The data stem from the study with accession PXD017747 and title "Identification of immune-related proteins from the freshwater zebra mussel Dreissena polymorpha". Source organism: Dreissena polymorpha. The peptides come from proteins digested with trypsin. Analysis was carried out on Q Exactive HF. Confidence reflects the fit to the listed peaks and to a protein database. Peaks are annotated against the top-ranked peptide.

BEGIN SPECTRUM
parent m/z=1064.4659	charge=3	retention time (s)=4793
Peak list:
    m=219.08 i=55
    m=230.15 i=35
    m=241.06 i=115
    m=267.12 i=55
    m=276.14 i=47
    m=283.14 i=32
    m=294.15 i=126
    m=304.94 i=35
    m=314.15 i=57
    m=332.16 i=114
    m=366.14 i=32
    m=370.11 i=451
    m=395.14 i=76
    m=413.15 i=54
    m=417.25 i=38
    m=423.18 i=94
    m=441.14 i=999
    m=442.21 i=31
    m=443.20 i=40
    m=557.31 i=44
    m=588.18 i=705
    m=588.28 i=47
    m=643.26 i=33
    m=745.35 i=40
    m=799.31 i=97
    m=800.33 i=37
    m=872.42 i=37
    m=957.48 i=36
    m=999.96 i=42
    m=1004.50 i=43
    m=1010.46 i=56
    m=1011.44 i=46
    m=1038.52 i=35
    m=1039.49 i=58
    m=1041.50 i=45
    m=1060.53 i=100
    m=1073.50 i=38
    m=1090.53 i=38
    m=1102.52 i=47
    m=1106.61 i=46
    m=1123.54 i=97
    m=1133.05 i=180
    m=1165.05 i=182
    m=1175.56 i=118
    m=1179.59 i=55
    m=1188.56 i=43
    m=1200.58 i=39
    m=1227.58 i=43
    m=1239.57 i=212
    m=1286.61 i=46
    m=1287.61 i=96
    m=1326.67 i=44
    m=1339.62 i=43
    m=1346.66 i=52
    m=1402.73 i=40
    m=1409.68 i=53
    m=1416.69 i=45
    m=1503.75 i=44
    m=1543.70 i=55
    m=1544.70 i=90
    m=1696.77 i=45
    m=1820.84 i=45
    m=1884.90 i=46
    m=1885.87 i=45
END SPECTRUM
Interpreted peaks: 230.15 y2-CH4SO; 241.06 b2; 276.14 y2-H2O; 294.15 y2; 314.15 PSF-H2O internal; 332.16 PSF internal; 370.11 b3; 588.18 b5; 872.42 y7; 1102.52 y9; 1133.05 y21-CH4SO 2+; 1165.05 y21 2+; 1175.56 y10-CH4SO; 1239.57 y10; 1409.68 y12; 1503.75 y14-CH4SO; 1696.77 y15; 1820.84 y17-CH4SO
Peptide call: C(+39.99)PESMFQPSFLGMESAGIHETTYNSIM(+15.99)K
Confidence in the match: 0.40